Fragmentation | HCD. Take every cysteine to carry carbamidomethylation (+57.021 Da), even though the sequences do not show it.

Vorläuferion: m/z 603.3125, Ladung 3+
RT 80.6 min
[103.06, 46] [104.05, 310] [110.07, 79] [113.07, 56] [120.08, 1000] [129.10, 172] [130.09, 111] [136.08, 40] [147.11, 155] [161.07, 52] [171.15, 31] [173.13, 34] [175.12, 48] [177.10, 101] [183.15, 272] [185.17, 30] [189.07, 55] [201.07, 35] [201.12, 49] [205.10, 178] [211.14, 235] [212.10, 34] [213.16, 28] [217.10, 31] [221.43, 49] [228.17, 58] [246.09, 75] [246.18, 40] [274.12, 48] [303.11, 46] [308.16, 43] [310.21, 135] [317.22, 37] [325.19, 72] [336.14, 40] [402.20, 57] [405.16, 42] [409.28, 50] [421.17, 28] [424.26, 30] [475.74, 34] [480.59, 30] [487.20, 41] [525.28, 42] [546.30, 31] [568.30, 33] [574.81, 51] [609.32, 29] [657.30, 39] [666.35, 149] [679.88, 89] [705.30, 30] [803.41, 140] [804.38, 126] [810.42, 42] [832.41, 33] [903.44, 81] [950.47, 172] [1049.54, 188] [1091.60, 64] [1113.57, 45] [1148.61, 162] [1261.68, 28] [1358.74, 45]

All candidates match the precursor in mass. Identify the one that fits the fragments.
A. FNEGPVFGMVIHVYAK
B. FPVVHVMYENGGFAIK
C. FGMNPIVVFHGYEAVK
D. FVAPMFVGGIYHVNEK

C - FGMNPIVVFHGYEAVK.

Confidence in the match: 0.99
Fragment assignments:
y1 147.11
y2 246.18
y3 317.22
y5 609.32
y6 666.35
y7 803.41
y7(2+) 402.20
y8 950.47
y8(2+) 475.74
y9 1049.54
y9(2+) 525.28
y10 1148.61
y10(2+) 574.81
y11 1261.68
y12 1358.74
y12(2+) 679.88
b2 205.10
b3 336.14
y1-18 129.10
y1-17 130.09
y2-18 228.17
a2 177.10
internal GM-28 161.07
internal PI-28 183.15
internal IV-28 185.17
internal GM 189.07
internal PI 211.14
internal NP 212.10
internal IV 213.16
internal MN 246.09
internal GMN 303.11
internal PIV 310.21
internal NPI 325.19
internal PIVV 409.28
internal GYEA 421.17
internal NPIV 424.26
internal HGYE 487.20
imm(M) 104.05
imm(H) 110.07
imm(F) 120.08
imm(Y) 136.08